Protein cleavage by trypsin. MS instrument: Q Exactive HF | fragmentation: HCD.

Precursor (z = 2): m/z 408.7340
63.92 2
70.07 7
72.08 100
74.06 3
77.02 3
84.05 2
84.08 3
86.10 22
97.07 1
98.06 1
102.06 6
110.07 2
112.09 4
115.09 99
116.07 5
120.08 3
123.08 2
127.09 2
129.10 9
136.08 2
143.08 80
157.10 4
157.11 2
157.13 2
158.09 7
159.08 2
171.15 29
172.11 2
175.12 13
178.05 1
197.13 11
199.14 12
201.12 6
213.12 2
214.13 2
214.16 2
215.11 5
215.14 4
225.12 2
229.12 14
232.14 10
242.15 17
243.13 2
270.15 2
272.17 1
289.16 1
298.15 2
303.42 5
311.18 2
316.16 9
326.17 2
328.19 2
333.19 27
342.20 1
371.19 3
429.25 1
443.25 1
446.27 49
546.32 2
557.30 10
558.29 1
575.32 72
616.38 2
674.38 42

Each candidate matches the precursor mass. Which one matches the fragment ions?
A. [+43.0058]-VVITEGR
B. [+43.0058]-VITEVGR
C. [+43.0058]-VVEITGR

Result: C, [+43.0058]-VVEITGR.

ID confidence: 0.85
Fragment annotation: y1 at 175.12; y2 at 232.14; y3 at 333.19; y4 at 446.27; y5 at 575.32; y6 at 674.38; b1 at 143.08; b2 at 242.15; b3 at 371.19; y1-H2O at 157.11; y1-NH3 at 158.09; y2-NH3 at 215.11; y3-NH3 at 316.16; y4-NH3 at 429.25; y5-H2O at 557.30; y5-NH3 at 558.29; a1 at 115.09; a2 at 214.16; int TG at 159.08; int IT-H2O at 197.13; int VE-CO at 201.12; int IT at 215.14; int EI-H2O at 225.12; int VE at 229.12; int EI at 243.13; int VEI at 342.20; int VEIT at 443.25; Imm-V at 72.08; Imm-T at 74.06; Imm-E-H2O at 84.05; Imm-L/I at 86.10; Imm-E at 102.06; Imm-R-NH3 at 112.09